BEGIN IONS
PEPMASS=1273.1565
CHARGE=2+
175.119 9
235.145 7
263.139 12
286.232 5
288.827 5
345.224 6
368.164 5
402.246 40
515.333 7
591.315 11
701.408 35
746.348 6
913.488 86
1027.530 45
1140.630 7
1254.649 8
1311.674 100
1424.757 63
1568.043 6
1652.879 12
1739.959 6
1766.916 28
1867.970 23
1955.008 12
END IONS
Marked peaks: y(1) +R = 175.119, y(3) +GI = 345.224, y(4) +G = 402.246, y(5) +I = 515.333, y(6) +W = 701.408, y(8) +PD = 913.488, y(9) +N = 1027.530, y(10) +I = 1140.630, y(11) +N = 1254.649, y(12) +G = 1311.674, y(13) +I = 1424.757, y(15) +N[Deamidated]I = 1652.879, y(16) +N = 1766.916, y(17) +T = 1867.970, y(18) +S = 1955.008, b(2) +YV = 263.139, b(5) +INT = 591.315, a(2) = 235.145
First choice: YVINTSTNN[Deamidated]IIGNINPDWIGGIR (prob. 0.75) or YVINTSTN[Deamidated]NIIGNINPDWIGGIR (prob. 0.20)
These differ only in where the modification sits.
Protein match: SusC-like TonB-dependent receptor (Fjoh_0403, A5FMY7) | Position in protein: 882-904 | Protein's organism: Flavobacterium johnsoniae | Neutral mass: 2544.298 Da

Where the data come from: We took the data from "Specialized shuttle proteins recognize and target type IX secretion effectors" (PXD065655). This one is from Flavobacterium johnsoniae. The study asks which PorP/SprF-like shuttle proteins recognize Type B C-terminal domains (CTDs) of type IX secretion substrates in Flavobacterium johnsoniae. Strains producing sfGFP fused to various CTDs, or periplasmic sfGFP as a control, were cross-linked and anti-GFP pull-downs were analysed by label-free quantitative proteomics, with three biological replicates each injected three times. The digest was prepared with trypsin. MS instrument: Q Exactive Plus. Note that fragments of known charge are reported as if singly charged.